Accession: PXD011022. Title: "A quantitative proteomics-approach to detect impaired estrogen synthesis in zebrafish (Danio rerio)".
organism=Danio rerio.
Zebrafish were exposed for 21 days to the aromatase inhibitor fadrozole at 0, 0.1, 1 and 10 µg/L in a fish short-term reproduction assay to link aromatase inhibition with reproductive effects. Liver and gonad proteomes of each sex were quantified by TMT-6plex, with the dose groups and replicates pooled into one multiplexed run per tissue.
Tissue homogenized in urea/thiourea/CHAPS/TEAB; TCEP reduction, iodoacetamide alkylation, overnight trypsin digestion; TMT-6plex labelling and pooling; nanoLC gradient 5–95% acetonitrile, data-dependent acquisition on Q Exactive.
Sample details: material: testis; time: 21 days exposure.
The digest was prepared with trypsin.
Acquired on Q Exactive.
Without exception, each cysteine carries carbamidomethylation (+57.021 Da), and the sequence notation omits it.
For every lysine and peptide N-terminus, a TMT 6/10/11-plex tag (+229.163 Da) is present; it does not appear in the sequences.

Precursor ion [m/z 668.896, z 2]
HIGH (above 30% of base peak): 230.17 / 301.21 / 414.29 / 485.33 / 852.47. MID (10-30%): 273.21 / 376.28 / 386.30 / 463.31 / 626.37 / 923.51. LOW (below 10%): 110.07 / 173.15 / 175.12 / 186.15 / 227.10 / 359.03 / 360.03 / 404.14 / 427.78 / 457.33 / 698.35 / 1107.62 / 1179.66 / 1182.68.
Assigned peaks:
| m/z | ion |
|---|---|
| 376.28 | y1 +K |
| 463.31 | y2 +S |
| 626.37 | y3 +Y |
| 852.47 | y5 +PE |
| 923.51 | y6 +A |
| 301.21 | b1 +A |
| 414.29 | b2 +L |
| 485.33 | b3 +A |
| 273.21 | a1 |
| 386.30 | a2 |
| 457.33 | a3 |
| 227.10 | int(PE) |
| 230.17 | whole tag |
Call: ALAPEYSK (very high, 99%)
Elemental formula: C56[13C]8H103N11[15N]2O17 | Source protein: Protein disulfide-isomerase (p4hb, A0A0R4IPV5) | Residues: 56-63 | Taxon: Danio rerio | Order not fixed by the main ion series: P4-E5